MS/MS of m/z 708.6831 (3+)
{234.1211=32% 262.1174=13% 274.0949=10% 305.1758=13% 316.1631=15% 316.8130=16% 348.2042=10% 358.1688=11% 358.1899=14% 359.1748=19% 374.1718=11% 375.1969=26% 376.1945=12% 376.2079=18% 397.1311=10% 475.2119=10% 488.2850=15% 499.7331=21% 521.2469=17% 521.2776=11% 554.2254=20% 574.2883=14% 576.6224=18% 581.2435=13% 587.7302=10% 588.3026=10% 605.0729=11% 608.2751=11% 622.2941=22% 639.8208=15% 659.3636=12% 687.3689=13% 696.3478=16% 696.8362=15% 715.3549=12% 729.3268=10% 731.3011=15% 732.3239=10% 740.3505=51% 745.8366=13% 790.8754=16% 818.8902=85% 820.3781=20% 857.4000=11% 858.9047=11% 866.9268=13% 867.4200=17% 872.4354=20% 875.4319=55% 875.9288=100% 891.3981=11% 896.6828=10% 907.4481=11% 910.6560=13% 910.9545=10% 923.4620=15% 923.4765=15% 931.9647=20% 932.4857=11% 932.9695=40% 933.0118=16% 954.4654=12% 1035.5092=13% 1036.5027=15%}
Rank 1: NFIIGTSDAAVYHLTTDGTK - high
Monoisotopic mass: 2123.0535 Da; Share of listed intensity explained: 41%; Cleavages seen: 9 of 19; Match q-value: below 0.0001; Precursor neutral mass: 2123.027 Da
Assignments: a2 = 234.1211, b2 = 262.1174, y3 = 305.1758, b3-NH3 = 358.1688, b3 = 375.1969, b4 = 488.2850, y5 = 521.2469, y6 = 622.2941, y13++ = 696.3478, y16++ = 818.8902, y17-NH3++ = 866.9268, y8 = 872.4354, y17++ = 875.4319, y17++ iso1 = 875.9288, y18-NH3++ = 923.4620, y18++ = 931.9647, y9 = 1035.5092

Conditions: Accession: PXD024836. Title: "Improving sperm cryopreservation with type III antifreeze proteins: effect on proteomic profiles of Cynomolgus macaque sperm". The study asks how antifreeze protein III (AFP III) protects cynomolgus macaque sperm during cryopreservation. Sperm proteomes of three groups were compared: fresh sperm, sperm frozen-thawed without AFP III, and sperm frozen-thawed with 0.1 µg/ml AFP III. Recorded for this sample: organism: Macaca fascicularis; material: sperm. Enzyme used for proteolysis: trypsin. Tandem mass spectra were obtained on timsTOF Pro.